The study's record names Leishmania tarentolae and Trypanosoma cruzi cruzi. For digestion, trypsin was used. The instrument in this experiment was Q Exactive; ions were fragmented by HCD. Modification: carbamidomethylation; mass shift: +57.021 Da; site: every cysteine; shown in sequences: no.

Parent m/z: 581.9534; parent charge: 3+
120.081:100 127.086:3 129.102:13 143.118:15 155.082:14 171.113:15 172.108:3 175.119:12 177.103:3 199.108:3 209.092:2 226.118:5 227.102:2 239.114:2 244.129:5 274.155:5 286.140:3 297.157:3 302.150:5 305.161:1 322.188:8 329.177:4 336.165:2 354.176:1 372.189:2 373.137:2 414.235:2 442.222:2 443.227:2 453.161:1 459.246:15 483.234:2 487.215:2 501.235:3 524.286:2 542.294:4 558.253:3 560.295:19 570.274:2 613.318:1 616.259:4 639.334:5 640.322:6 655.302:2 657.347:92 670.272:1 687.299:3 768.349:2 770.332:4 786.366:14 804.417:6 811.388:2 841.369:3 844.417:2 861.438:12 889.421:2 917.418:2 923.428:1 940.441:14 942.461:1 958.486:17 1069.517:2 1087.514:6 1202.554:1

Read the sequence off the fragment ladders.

A neutral mass of 1742.838 Da follows from the precursor at m/z 581.9534 with charge 3+.

From a start of water plus a proton (19.018), the y ions read from the C-terminal end:
y1 175.119: +156.101 = R
y2 322.188: +147.069 = F
y3 459.246: +137.058 = H
y4 560.295: +101.049 = T
y5 657.347: +97.052 = P
y6 804.417: +147.070 = F
y7 861.438: +57.021 = G
y8 958.486: +97.048 = P
y10 1202.554: +244.068 = a gap that could be D + E
Beyond the last y ion, up to the whole peptide (MH+): 541.29 = a gap, left open

For the b series, read from the N-terminus and start from a proton (1.007):
b2 171.113: +170.106 = a gap that could be A + V, or G + L/I
b3 286.140: +115.027 = D
b4 414.235: +128.095 = K
b5 542.294: +128.059 = Q
b7 786.366: +244.072 = a gap that could be D + E, or M(+15.99) + P
b9 940.441: +154.075 = a gap that could be G + P
b10 1087.514: +147.073 = F

Partial sequence: [gap 170.106]DKQ[gap 244.072]PGFPTHFR.

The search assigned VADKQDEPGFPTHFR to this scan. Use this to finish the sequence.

170.106 = VA (calculated 170.106)
244.072 = DE (calculated 244.070)
The whole peptide comes to 1742.838 Da, against 1742.838 measured.

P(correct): 99%
Fragment matches:
imm F	120.081
PG-CO internal	127.086
a2	143.118
PG internal	155.082
b2	171.113
y1	175.119
b4-NH3 2+	199.108
EP-H2O internal	209.092
EP internal	227.102
TH internal	239.114
DK internal	244.129
b3	286.140
PGF internal	302.150
y2-NH3	305.161
y2	322.188
y5 2+	329.177
PTH internal	336.165
DKQ internal	372.189
QDE internal	373.137
b4	414.235
y3-NH3	442.222
ADKQ internal	443.227
y3	459.246
FPTH internal	483.234
DKQD internal	487.215
b5-H2O	524.286
b5	542.294
y4	560.295
y5-H2O	639.334
y5-NH3	640.322
y5	657.347
b7-H2O	768.349
b7	786.366
y6	804.417
y7-NH3	844.417
y7	861.438
b9	940.441
y8	958.486
y9-H2O	1069.517
b10	1087.514
y10	1202.554